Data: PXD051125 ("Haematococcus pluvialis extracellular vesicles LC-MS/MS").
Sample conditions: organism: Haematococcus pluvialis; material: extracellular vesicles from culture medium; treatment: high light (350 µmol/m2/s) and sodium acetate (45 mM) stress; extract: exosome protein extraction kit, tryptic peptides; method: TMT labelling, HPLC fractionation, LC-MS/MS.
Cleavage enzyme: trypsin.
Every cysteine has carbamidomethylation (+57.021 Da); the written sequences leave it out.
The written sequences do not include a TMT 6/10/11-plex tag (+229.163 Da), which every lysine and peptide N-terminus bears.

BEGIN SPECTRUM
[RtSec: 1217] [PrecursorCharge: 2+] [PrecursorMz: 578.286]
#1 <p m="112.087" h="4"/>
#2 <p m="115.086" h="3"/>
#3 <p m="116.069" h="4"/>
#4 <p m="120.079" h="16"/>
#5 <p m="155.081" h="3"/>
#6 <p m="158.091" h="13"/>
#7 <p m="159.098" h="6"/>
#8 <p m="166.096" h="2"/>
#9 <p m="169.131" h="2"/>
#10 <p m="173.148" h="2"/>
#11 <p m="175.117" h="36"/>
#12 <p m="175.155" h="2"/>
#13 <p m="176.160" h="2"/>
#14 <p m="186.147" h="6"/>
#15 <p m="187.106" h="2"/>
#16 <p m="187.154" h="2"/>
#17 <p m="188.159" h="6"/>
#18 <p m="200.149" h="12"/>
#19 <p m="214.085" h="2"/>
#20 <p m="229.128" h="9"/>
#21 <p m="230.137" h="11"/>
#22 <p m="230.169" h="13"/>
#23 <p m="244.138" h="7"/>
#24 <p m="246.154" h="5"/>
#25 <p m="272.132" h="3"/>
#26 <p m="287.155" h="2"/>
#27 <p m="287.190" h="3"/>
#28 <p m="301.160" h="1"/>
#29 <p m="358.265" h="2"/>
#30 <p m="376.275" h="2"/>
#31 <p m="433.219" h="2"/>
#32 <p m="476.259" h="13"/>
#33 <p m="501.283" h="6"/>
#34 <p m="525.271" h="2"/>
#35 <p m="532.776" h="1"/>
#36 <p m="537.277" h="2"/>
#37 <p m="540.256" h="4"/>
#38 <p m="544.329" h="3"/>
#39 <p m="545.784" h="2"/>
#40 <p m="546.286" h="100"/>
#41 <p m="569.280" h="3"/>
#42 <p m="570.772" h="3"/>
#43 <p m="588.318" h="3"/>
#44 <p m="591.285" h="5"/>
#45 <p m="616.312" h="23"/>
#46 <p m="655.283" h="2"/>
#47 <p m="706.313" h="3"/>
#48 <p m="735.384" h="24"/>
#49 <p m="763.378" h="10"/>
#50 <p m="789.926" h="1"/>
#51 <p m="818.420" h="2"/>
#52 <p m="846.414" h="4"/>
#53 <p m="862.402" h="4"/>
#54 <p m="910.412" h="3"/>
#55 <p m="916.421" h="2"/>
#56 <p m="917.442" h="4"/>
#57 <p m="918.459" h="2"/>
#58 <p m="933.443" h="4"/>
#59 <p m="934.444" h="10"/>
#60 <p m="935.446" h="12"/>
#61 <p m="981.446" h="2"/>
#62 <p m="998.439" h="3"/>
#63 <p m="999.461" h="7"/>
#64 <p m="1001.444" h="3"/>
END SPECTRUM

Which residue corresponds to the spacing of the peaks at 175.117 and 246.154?
The spacing of 71.037 matches alanine (A), whose residue mass is 71.037.

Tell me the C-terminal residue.
R = arginine.

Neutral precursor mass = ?
(m/z − 1.00728) × 2 = 1154.557 Da.

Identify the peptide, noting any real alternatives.
GVDDFM(+15.99)AR, very high, 99%

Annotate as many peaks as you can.
Imm-R-NH3 = 112.087; Imm-F = 120.079; y1-NH3 = 158.091; y1 = 175.117; y2-NH3 = 229.128; whole tag = 230.169; y2 = 246.154; b1 = 287.190; a2 = 358.265; y4-CH4SO = 476.259; b3 = 501.283; y4 = 540.256; p-CH4SO++ = 546.286; p-H2O++ = 569.280; a4 = 588.318; y5-CH4SO = 591.285; b4 = 616.312; y5 = 655.283; y6-CH4SO = 706.313; a5 = 735.384; b5 = 763.378; b6-CH4SO = 846.414; b6 = 910.412; b7 = 981.446

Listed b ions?
b1, b3, b4, b5, b6 and b7.

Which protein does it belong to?
LCIB_C_CA domain-containing protein (HaLaN_17001, A0A699ZCW7, Haematococcus lacustris), residues 212 to 219 (not unique: other genes encoding it, 2).

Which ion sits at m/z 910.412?
The identity of the m/z 910.412 peak is b6: the first 6 residues (GVDDFM), charge 1+.